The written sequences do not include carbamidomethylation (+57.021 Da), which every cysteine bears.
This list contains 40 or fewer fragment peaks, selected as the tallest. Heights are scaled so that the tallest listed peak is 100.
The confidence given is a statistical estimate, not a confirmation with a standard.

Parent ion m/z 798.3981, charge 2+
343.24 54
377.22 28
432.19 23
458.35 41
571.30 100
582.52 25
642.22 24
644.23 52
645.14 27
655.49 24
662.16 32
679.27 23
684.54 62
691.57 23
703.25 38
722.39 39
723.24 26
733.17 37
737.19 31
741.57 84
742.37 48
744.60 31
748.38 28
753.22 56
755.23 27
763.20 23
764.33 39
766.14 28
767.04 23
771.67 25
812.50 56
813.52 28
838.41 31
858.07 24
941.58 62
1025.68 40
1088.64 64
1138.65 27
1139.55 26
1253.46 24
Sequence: YVNMFEAGIIDPAR, confident
Molecular formula: C72H110N18O21S; Calculated mass: 1594.7814 Da; Precursor mass error: +0.2 ppm; Share of listed intensity explained: 50%; Backbone bonds with an ion: 9 of 13; Order not fixed by the main ion series: Y1-N3, P12-R14
Annotation:
343.24  y3
458.35  y4
571.30  y5
684.54  y6
741.57  y7
812.50  y8
941.58  y9
1088.64  y10
377.22  b3
655.49  b5
1025.68  b9
1138.65  b10
838.41  b7-NH3
742.37  y7 iso1
813.52  y8 iso1

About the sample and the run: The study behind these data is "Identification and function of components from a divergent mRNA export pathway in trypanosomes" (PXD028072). Derived from Trypanosoma cruzi Dm28c. Sample conditions: strain: Dm28c; genotype: wild type. Digestion: trypsin. What were the spectra measured on? LTQ Orbitrap XL ETD. Fragments were measured at unit resolution, so match them within 0.5 m/z.